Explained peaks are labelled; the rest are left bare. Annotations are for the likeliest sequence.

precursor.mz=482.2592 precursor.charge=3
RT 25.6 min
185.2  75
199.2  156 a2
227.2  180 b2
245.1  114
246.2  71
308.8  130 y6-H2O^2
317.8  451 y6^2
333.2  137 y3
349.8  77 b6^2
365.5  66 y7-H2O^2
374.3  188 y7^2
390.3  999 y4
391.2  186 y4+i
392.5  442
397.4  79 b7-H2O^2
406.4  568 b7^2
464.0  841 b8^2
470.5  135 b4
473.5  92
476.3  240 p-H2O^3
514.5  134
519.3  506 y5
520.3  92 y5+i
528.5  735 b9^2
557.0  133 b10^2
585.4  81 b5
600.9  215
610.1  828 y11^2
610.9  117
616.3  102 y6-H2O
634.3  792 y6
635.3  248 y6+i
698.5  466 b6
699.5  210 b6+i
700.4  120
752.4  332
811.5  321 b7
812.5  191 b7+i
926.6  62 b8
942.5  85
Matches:
  LIKDDLLDEGSAR | 99%
Elemental formula: C61H105N17O23
Precursor mass error: -0.8 ppm
Intensity explained: 84%
Bond coverage: 8 of 12
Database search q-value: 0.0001
Order taken from the database: K3-D4, S11-R13

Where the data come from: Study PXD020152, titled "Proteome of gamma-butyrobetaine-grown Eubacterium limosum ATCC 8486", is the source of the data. This sample is of Eubacterium limosum origin. Proteins were digested with trypsin. The spectra were recorded on Orbitrap Fusion. Fragment tolerance: 0.5 m/z.